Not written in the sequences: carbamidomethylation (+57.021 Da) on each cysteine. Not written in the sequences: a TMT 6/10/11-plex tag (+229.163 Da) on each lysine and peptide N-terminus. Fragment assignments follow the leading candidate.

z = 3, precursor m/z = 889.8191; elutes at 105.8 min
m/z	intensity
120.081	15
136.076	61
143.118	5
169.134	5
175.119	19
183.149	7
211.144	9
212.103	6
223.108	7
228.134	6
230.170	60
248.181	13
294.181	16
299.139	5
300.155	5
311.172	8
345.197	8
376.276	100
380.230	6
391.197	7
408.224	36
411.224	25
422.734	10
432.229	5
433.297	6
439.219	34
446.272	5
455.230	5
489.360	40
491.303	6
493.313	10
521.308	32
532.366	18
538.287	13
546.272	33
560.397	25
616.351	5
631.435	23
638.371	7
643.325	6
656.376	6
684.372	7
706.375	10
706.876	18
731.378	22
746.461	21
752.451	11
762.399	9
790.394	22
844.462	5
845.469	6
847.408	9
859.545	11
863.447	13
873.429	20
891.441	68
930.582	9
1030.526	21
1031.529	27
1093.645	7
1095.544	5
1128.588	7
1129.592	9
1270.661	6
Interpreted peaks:
120.08	imm F
136.08	imm Y
212.10	internal-NP
228.13	internal-NL
230.17	intact tag
294.18	internal-PPV
300.16	internal-ALD
311.17	internal-PVN
345.20	b1
376.28	y1
391.20	internal-NLY
408.22	internal-PPVN
432.23	b2
489.36	y2
521.31	internal-PPVNL
546.27	b3
560.40	y3
631.44	y4
643.33	b4
684.37	internal-PPVNLY
746.46	y5
762.40	a5
790.39	b5
859.55	y6
863.45	a6
873.43	b6-H2O
891.44	b6
930.58	y7
1093.65	y8
Sequence: DSNPFTPPVNLYYALDAALK (99%)
Chemical formula: C119[13C]8H193N25[15N]2O35
Calculated mass: 2666.4361 Da
From protein: Serine--glyoxylate transaminase (Synpcc7942_0191, Q31RU6)
Protein positions: 236-255
Organism: Synechococcus elongatus

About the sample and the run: Sample origin: Synechococcus elongatus PCC 7942 = FACHB-805. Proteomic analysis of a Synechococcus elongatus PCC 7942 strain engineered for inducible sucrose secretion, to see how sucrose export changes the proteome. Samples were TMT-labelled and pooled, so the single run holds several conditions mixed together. Protein pellets digested with trypsin in ammonium bicarbonate/trifluoroethanol after TCEP/iodoacetamide; C18 StageTip cleanup; TMT labelling, pooled, SepPak cleanup; nanoLC C18 125 min gradient; Q Exactive HF-X, top-10 HCD. Sample details: strain: PCC 7942. Enzymatic digestion was performed using trypsin.